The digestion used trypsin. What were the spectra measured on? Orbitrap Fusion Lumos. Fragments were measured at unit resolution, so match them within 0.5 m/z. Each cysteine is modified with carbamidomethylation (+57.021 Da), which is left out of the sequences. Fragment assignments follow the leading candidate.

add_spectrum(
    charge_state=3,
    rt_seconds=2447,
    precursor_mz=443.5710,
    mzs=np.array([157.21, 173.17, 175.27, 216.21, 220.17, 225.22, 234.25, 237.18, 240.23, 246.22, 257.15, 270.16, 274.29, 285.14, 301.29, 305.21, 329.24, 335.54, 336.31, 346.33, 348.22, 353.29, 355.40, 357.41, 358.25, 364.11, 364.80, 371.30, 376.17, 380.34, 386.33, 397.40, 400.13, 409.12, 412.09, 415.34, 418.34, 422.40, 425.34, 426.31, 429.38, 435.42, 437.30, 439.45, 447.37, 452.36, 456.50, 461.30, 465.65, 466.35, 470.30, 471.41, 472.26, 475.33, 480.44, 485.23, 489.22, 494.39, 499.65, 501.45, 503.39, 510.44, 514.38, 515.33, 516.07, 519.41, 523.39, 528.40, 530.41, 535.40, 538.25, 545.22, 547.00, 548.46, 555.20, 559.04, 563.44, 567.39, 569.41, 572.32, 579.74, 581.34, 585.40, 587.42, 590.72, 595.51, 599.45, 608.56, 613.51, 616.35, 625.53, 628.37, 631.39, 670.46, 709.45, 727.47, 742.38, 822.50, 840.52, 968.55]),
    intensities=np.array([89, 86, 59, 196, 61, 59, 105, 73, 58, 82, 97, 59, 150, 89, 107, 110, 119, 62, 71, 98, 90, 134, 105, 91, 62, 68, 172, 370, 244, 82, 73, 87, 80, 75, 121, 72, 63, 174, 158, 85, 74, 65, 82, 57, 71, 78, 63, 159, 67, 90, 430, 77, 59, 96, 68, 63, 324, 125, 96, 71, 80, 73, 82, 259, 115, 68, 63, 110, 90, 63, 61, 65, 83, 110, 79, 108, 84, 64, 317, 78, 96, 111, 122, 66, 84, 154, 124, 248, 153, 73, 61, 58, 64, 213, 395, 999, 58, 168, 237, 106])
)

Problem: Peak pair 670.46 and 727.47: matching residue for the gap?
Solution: A residue mass of 57.02, that of glycine (G), matches the observed gap of 57.01.

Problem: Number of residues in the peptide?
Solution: 13 residues long.

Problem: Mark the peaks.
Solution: 234.25 is y2 | 371.30 is y3 | 470.30 is y4 | 569.41 is y5 | 670.46 is y6 | 727.47 is y7 | 840.52 is y8 | 456.50 is y9^2 | 968.55 is y10 | 528.40 is y11^2 | 608.56 is y12^2 | 418.34 is b4 | 489.22 is b5 | 548.46 is b11^2 | 216.21 is y2-H2O | 353.29 is y3-H2O | 452.36 is y4-H2O | 742.38 is b8-H2O | 246.22 is a2 | 461.30 is a5 | 471.41 is y4 isotope

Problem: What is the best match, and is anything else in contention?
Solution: {"LCSGAIGTVVHSK": "99%"}

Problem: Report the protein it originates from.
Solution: Mitochondrial carrier homolog 2 (MTCH2, A0A6J0TGU7), residues 78 to 90.